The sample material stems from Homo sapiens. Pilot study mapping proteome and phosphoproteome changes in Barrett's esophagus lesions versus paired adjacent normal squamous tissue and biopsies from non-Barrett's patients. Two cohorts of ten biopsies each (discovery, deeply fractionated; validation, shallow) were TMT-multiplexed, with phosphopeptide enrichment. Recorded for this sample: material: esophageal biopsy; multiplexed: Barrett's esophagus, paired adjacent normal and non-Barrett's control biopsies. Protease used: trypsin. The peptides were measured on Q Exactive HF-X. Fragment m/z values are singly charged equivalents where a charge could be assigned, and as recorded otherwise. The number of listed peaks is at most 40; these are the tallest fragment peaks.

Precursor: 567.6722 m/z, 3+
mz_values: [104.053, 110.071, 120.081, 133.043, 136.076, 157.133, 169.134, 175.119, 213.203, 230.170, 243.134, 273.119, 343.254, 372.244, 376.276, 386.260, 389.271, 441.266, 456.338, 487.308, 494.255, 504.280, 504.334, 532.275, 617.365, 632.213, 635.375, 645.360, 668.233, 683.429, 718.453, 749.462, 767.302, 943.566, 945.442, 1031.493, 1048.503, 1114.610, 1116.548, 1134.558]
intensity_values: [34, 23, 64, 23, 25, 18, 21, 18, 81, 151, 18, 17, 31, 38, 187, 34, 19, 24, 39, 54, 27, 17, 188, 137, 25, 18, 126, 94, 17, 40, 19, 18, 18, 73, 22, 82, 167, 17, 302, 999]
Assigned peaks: 943.57 y(6)+; 372.24 b(2)+; 532.28 b(3)+; 645.36 b(4)+; 243.13 y(2)-H2O+; 504.28 a(3)+; 617.37 a(4)+; 133.04 C(cam) immonium; 230.17 cleaved tag
Matches: {"[TMT6plex]-AAC[Carbamidomethyl]LLPK[TMT6plex]LDEL": "favoured"}